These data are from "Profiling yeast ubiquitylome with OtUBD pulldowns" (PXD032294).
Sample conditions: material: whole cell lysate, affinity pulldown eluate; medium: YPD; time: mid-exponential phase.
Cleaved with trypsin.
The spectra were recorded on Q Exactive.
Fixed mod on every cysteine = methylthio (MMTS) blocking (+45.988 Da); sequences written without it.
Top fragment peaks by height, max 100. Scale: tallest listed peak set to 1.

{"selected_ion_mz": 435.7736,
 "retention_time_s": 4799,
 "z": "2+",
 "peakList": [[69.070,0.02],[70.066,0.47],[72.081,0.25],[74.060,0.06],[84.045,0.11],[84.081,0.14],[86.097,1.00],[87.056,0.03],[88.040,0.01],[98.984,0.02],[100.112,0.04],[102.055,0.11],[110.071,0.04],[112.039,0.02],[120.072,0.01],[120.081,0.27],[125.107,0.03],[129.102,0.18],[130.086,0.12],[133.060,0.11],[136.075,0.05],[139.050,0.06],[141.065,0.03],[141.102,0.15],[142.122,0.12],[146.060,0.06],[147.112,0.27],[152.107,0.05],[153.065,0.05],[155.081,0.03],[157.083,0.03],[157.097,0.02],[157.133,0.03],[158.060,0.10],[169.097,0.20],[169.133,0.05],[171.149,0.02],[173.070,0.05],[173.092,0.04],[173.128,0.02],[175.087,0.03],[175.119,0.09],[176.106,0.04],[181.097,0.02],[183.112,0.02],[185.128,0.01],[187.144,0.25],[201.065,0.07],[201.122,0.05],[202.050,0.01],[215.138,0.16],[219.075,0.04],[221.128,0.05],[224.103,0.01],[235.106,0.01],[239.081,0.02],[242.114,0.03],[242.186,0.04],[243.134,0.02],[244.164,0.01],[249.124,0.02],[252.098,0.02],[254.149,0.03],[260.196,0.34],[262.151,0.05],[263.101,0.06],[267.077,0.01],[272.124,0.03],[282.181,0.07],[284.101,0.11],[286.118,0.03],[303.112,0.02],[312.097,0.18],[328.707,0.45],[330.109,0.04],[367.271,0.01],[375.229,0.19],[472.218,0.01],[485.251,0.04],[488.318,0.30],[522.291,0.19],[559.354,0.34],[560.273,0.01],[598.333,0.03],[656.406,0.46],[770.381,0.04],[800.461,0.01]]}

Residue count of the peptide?
The peptide has 8 residues.

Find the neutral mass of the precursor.
The m/z less the proton mass (1.00728), all multiplied by 2, is 869.533 Da.

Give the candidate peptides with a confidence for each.
LTPALLSR (almost certain)

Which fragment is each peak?
m/z 175.119: y1 +R
m/z 262.151: y2 +S
m/z 488.318: y4 +LL
m/z 559.354: y5 +A
m/z 656.406: y6 +P
m/z 328.707: y6²⁺
m/z 215.138: b2 +LT
m/z 187.144: a2
m/z 141.102: int(PA-CO)
m/z 157.133: int(AL-CO)
m/z 169.097: int(PA)
m/z 173.128: int(LS-CO)
m/z 183.112: int(LS-H2O)
m/z 185.128: int(AL)
m/z 201.122: int(LS)
m/z 282.181: int(PAL)
m/z 70.066: Imm-P
m/z 74.060: Imm-T
m/z 86.097: Imm-L/I

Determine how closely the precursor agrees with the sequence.
A theoretical m/z of 435.7740 puts the error at -0.9 ppm.

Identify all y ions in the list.
y1, y2, y4, y5 and y6.

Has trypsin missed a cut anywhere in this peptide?
No site was missed.